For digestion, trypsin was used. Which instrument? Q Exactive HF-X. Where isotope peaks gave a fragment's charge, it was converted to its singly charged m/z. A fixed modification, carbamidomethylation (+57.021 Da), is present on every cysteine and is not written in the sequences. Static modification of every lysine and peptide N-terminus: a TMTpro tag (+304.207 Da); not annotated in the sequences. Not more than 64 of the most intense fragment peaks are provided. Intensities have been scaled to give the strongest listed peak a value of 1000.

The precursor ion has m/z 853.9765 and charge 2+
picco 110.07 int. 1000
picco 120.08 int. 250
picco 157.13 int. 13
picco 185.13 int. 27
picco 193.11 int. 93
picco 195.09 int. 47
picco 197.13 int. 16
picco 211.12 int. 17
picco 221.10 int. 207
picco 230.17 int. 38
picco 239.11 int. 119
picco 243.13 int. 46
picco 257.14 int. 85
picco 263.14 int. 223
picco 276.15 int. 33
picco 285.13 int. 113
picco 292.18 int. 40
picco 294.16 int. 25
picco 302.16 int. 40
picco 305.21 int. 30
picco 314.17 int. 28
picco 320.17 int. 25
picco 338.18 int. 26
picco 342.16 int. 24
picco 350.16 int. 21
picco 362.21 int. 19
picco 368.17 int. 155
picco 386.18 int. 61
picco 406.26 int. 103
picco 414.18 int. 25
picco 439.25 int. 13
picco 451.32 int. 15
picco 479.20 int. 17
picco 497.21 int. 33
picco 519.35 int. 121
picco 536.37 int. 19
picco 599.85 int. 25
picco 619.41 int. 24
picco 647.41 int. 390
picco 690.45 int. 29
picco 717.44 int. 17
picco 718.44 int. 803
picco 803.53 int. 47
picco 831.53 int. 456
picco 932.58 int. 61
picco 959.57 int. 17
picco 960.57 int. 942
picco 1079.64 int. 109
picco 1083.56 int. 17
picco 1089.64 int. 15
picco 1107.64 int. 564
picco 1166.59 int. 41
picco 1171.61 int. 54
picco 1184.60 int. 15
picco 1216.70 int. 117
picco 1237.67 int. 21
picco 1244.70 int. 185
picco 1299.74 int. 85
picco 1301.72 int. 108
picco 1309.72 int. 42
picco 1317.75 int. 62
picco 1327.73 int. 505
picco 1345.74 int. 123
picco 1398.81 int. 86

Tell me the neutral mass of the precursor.
Subtract 1.00728 from the m/z and multiply the result by 2: 1705.938 Da.

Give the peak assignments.
- y(2), 263.14
- y(3), 362.21
- b(1), 406.26
- b(2), 519.35
- b(3), 647.41
- b(4), 718.44
- b(5), 831.53
- b(6), 960.57
- b(7), 1107.64
- b(8), 1244.70
- b(9), 1345.74
- b(7)-H2O, 1089.64
- b(9)-H2O, 1327.73
- a(3), 619.41
- a(4), 690.45
- a(5), 803.53
- a(6), 932.58
- a(7), 1079.64
- a(8), 1216.70
- a(9), 1317.75
- int. AL-CO, 157.13
- int. AL, 185.13
- int. VP, 197.13
- int. HT-CO, 211.12
- int. HT-H2O, 221.10
- int. HT, 239.11
- int. LE, 243.13
- int. FH-CO, 257.14
- int. FH, 285.13
- int. ALE, 314.17
- int. HTV-H2O, 320.17
- int. HTV, 338.18
- int. FHT-H2O, 368.17
- int. FHT, 386.18
- int. EFH, 414.18
- immonium H, 110.07
- immonium F, 120.08
- whole tag, 305.21

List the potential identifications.
#1 TLQALEFHTVPF (99%)

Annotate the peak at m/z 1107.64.
m/z 1107.64 is due to b(7), that is, the first 7 residues (TLQALEF), charge 1+.

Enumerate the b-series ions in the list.
b1, b2, b3, b4, b5, b6, b7, b8 and b9.

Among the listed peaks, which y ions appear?
y2 and y3.

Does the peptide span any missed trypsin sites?
There are none.